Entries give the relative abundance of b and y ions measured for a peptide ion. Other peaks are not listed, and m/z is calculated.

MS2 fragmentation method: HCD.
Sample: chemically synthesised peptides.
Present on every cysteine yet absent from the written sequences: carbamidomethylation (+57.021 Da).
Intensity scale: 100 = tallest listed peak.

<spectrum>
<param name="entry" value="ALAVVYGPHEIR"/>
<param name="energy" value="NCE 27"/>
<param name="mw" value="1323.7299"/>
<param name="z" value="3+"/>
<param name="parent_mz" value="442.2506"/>
<mass>175.119 185.128 256.166 277.656 288.203 326.182 354.693 355.234 417.246 436.225 454.302 485.759 535.293 554.305 570.812 627.354 651.357 708.379 871.442 970.510 1069.579</mass>
<intensity>4 54 19 3 13 10 27 4 5 79 1 100 46 3 95 3 26 62 59 25 1</intensity>
<ion>"y1" "b2" "b3" "y4²⁺" "y2" "y5²⁺" "y6²⁺" "b4" "y3" "y7²⁺" "b5" "y8²⁺" "y9²⁺" "y4" "y10²⁺" "y11²⁺" "y5" "y6" "y7" "y8" "y9"</ion>
</spectrum>

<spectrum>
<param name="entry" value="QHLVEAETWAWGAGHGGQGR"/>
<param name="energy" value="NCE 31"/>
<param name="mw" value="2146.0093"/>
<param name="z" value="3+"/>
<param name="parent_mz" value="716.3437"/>
<mass>175.119 232.140 266.125 306.154 334.665 370.183 379.209 398.694 417.220 474.242 491.734 527.252 607.320 611.301 620.292 668.322 670.816 678.357 735.337 739.359 740.354 770.856 796.381 807.400 835.377 884.911 908.447 941.453 982.460 1053.497 1165.564 1239.577 1340.624</mass>
<intensity>6 2 20 12 6 8 21 19 8 27 26 14 2 13 8 37 11 2 9 23 6 19 100 2 20 21 8 19 65 39 7 12 7</intensity>
<ion>"y1" "y2" "b2" "y6²⁺" "y7²⁺" "y8²⁺" "b3" "y9²⁺" "y4" "y5" "y10²⁺" "y11²⁺" "b5" "y6" "y12²⁺" "y7" "y13²⁺" "b6" "y14²⁺" "y8" "b13²⁺" "y15²⁺" "y9" "b7" "y16²⁺" "y17²⁺" "b8" "y18²⁺" "y10" "y11" "b10" "y12" "y13"</ion>
</spectrum>

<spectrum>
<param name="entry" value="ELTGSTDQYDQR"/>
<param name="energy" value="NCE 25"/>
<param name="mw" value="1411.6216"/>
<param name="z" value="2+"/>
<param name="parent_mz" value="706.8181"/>
<mass>175.119 243.134 303.178 344.182 401.203 418.204 463.204 488.235 506.720 535.231 581.268 585.755 589.283 642.297 704.310 709.326 824.353 832.368 925.401 995.432 1012.433 1069.454 1110.459 1170.502 1238.517</mass>
<intensity>10 33 44 12 3 27 4 6 8 13 35 100 2 6 3 29 46 3 59 3 35 70 4 64 1</intensity>
<ion>"y1" "b2" "y2" "b3" "b4" "y3" "y7²⁺" "b5" "y8²⁺" "y9²⁺" "y4" "y10²⁺" "b6" "y11²⁺" "b7" "y5" "y6" "b8" "y7" "b9" "y8" "y9" "b10" "y10" "b11"</ion>
</spectrum>

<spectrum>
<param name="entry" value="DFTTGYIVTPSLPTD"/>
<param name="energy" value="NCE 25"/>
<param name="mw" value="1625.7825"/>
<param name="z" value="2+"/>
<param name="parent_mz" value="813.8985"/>
<mass>134.045 235.092 263.103 332.145 364.150 445.229 465.198 522.219 629.314 685.283 730.362 798.367 829.430 897.435 942.514 998.483 1095.536 1182.568 1295.652</mass>
<intensity>1 5 3 100 3 5 1 3 46 16 40 17 5 15 7 15 2 2 4</intensity>
<ion>"y1" "y2" "b2" "y3" "b3" "y4" "b4" "b5" "y6" "b6" "y7" "b7" "y8" "b8" "y9" "b9" "b10" "b11" "b12"</ion>
</spectrum>

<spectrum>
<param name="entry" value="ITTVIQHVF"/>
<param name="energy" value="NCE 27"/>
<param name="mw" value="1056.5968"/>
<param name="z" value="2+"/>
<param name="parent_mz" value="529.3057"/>
<mass>166.086 215.139 265.155 402.214 415.255 472.764 530.272 643.356 742.425 843.472 944.520</mass>
<intensity>31 49 7 26 9 6 21 58 29 100 40</intensity>
<ion>"y1" "b2" "y2" "y3" "b4" "y8²⁺" "y4" "y5" "y6" "y7" "y8"</ion>
</spectrum>

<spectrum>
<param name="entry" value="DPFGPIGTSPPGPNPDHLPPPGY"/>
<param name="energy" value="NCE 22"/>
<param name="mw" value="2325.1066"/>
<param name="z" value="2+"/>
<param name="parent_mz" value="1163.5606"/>
<mass>417.177 433.208 530.261 627.314 684.335 785.383 872.415 898.934 947.460 955.476 983.987 995.987 1057.521 1073.024 1106.047 1203.579 1454.706</mass>
<intensity>5 17 100 27 12 18 43 5 8 25 29 8 19 14 11 6 19</intensity>
<ion>"b4" "y4" "y5" "b6" "b7" "b8" "b9" "b18²⁺" "b19²⁺" "y19²⁺" "y20²⁺" "b20²⁺" "y21²⁺" "b22²⁺" "y22²⁺" "y11" "y14"</ion>
</spectrum>

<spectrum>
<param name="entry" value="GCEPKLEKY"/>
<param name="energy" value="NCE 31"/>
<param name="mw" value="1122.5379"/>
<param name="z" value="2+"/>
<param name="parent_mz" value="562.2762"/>
<mass>182.081 218.059 310.176 347.102 389.229 439.219 444.155 453.750 471.739 533.766 552.303 572.250 680.398 685.334 777.451 814.376 906.493 942.471</mass>
<intensity>36 100 31 25 11 7 1 2 7 10 12 4 8 18 98 52 23 10</intensity>
<ion>"y1" "b2" "y2" "b3" "y6²⁺" "y3" "b4" "y7²⁺" "b8²⁺" "y8²⁺" "y4" "b5" "y5" "b6" "y6" "b7" "y7" "b8"</ion>
</spectrum>